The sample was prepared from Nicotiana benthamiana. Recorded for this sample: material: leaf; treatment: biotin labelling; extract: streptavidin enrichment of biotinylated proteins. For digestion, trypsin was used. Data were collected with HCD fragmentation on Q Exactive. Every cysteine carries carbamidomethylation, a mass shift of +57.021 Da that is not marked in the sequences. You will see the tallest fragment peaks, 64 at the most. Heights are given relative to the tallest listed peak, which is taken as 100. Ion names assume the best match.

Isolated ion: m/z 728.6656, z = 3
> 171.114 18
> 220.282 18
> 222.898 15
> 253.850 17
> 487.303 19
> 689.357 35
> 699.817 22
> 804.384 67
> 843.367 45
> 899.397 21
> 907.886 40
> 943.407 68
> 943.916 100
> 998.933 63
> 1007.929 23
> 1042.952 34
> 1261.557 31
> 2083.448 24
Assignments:
ion	m/z
y4	487.303
y6	689.357
y7	804.384
y12	1261.557
y13++	699.817
y16++	843.367
y17++	907.886
y18++	943.407
y20++	1042.952
b2	171.114
y17-NH3++	899.397
y19-NH3++	998.933
y18++ isotope	943.916
Rank 1: VAQAEASEHDDGGIDSDLQAR [99%]
Elemental formula: C87H138N28O38
Precursor mass error: +1.0 ppm
Intensity explained: 85%
Backbone bonds with an ion: 10 of 20
Stretches of unproven order: A6-E8, D10-I14, S16-D17, L18-R21